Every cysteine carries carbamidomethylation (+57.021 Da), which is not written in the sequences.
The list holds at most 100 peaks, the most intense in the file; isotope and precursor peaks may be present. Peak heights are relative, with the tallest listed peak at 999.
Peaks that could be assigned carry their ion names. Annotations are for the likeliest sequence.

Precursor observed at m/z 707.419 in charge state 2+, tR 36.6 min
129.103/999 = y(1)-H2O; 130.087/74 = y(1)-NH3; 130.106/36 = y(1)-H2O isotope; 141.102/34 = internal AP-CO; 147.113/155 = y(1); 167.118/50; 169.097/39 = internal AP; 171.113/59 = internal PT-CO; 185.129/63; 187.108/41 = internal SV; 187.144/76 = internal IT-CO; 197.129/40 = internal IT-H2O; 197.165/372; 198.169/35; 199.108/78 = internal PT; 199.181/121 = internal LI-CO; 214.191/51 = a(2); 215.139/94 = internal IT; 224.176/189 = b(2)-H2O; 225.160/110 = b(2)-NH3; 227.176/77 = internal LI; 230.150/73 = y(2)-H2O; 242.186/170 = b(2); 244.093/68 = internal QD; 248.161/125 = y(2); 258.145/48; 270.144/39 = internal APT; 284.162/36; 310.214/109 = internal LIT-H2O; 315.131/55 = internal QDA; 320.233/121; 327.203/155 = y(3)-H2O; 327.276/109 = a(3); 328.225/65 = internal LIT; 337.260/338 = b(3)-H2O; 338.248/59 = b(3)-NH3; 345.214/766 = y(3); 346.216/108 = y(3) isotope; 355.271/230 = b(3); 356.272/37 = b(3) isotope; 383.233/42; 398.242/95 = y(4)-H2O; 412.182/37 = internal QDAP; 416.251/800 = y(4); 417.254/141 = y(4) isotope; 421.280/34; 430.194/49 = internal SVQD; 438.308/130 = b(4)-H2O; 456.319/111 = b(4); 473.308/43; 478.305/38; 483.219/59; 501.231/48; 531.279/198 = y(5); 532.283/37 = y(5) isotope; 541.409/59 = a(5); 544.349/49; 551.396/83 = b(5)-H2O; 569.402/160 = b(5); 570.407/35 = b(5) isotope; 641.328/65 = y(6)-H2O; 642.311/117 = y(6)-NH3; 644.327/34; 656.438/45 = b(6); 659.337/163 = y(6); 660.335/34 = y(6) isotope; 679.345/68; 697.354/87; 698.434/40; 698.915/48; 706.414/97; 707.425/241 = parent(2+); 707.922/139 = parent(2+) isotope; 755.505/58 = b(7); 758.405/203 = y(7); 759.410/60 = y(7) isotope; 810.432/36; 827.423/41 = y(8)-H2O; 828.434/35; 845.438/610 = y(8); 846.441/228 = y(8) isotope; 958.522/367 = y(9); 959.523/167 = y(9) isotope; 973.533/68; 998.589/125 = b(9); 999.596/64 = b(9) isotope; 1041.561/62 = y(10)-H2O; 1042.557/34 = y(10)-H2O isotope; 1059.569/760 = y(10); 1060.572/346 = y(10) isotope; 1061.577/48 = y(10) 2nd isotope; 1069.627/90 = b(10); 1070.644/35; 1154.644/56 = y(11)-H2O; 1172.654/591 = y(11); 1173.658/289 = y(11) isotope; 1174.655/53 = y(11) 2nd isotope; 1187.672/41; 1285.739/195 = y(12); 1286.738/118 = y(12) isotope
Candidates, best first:
  KLITLSVQDAPTK - secure
Molecular formula: C63H112N16O20 | Monoisotopic mass: 1412.8239 Da | Share of listed intensity explained: 88% | Bond coverage: 12 of 12 | Source protein: Microprocessor complex subunit DGCR8 (DGCR8, Q8WYQ5) | Position in protein: 488-500

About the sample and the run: Sample from Homo sapiens. Frag. method: HCD.